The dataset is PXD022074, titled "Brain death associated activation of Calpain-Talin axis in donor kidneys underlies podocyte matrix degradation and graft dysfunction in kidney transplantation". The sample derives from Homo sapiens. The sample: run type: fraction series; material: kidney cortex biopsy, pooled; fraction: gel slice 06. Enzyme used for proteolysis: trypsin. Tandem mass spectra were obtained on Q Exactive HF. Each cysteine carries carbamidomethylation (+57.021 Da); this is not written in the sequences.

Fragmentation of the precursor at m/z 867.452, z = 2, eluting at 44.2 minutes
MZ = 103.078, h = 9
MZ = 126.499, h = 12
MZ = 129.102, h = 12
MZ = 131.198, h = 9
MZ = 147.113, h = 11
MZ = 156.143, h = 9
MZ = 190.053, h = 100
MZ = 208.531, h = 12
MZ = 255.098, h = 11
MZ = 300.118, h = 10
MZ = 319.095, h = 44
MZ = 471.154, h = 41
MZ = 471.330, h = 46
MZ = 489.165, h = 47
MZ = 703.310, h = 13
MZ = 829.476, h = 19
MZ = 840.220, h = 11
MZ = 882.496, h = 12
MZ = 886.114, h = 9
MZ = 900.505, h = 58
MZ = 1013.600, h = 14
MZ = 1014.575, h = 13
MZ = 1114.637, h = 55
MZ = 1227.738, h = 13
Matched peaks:
y1-H2O: 129.102
y1: 147.113
b1: 190.053
b2-CH4SO: 255.098
b2: 319.095
y4: 471.330
b4-H2O: 489.165
y7: 829.476
y8-H2O: 882.496
y8: 900.505
y9: 1013.600
y10: 1114.637
y11: 1227.738
Rank 1: (ac)-M(ox)ESTLTLATEQPVKK
Reliability: confident
Competing matches: none close
Molecular formula: C74H128N18O27S | Explained intensity: 75% | Backbone bonds with an ion: 9 of 14 | From protein: Ectonucleotide pyrophosphatase/phosphodiesterase family member 3 (ENPP3, O14638) | Location: 1-15 | Measured neutral mass: 1732.889 Da